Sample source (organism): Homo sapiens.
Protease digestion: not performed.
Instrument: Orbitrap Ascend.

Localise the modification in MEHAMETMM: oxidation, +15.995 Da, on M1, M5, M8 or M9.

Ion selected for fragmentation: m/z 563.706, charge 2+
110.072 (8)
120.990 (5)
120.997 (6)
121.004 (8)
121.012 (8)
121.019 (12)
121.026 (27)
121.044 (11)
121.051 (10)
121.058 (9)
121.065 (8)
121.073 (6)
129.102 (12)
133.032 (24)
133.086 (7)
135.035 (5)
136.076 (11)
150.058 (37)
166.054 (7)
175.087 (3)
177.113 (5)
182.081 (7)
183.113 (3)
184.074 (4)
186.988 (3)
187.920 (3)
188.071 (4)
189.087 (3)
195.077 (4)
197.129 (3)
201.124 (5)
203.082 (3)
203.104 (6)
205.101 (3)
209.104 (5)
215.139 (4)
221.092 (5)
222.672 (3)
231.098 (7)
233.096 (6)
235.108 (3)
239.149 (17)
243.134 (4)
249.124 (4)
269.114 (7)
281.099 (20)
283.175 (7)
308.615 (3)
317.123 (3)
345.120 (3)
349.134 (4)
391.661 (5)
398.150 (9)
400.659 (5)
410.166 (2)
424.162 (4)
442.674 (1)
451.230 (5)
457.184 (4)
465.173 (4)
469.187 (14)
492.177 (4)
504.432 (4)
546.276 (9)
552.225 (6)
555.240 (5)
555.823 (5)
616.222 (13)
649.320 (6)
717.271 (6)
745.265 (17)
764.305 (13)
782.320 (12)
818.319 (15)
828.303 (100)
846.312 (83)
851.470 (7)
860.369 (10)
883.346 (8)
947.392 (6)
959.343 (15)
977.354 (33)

Ion(s) y2 at 281.099, b6 at 745.265 and b7 at 846.312: match for M5, no match for M8. The signal assigned to b3 at 398.150 and b4 at 469.187 is compatible with M5 and not with M1. Placement on M5 fits y1 at 150.058, y2 at 281.099 and b7 at 846.312; placement on M9 does not. The modification is placed on M5, which gives MEHAM[+15.9949]ETMM.

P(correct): 99%
Assignments:
828.303: b7-H2O
846.312: b7
150.058: y1
977.354: b8
281.099: y2
745.265: b6
818.319: a7
959.343: b8-H2O
469.187: b4
616.222: b5
782.320: b7-CH4SO
398.150: b3
110.072: imm(H)
231.098: internal-ET
552.225: b5-CH4SO
717.271: a6
203.104: internal-ET-CO
233.096: a2
209.104: internal-HA
308.615: b5^2